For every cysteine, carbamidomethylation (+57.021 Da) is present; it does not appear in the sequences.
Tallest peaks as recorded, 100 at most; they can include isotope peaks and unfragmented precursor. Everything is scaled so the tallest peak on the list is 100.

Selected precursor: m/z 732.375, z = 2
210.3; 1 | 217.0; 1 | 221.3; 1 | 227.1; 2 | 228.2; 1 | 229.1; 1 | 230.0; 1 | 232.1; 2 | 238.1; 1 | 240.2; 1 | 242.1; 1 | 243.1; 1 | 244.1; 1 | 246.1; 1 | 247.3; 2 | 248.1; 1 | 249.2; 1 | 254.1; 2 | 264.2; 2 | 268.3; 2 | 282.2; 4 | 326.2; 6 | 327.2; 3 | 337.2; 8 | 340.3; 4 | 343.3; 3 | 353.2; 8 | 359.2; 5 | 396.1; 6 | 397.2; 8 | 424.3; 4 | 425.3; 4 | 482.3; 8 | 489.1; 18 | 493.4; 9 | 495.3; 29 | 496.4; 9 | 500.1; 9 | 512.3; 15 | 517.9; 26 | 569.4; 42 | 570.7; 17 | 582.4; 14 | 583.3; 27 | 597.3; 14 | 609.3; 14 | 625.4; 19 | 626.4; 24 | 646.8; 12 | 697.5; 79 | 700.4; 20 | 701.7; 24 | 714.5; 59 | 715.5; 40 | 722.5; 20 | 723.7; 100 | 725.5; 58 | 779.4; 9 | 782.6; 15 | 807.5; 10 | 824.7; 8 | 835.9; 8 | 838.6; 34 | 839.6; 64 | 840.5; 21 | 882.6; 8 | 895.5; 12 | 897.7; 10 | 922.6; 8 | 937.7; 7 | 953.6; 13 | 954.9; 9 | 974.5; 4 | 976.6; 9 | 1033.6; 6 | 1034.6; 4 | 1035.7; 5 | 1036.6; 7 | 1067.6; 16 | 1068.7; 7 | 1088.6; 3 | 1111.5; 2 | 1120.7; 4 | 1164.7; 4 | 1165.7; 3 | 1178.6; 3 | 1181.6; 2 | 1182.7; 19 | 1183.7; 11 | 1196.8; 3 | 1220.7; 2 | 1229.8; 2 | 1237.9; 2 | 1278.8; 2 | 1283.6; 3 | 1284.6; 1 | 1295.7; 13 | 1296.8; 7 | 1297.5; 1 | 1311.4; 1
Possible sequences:
* APLDNDIGVSEATR[Label:13C(6)] (99%)
Modified residues: a heavy SILAC label on R14
Chemical formula: C54[13C]6H100N18O24
Matched intensity: 35%
Bonds covered: 9 of 13
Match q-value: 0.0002
Marked peaks:
723.7: prec-H2O++
725.5: y7+
569.4: y5+
838.6: y8+
626.4: b6+
1182.7: y11+ or b12+
1067.6: y10+
609.3: b6-NH3+
953.6: y9+
1295.7: y12+
895.5: b9+
493.4: b5-H2O+
779.4: b8-NH3+
482.3: y4+
353.2: y3+
397.2: b4+
1296.8: y12+ iso1
1068.7: y10+ iso1
1283.6: b13+
1111.5: b11+
264.2: b3-H2O+
1284.6: b13+ iso1

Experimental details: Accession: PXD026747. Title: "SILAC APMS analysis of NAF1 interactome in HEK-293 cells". The sample originates from Homo sapiens. Recorded for this sample: strain: Flp-In T-REx 293; material: cells; time: 3 h induction. Proteins were proteolysed with trypsin. Mass spectrometer used: LTQ Orbitrap Elite. Fragment masses are of low resolution, good to about 0.5 m/z.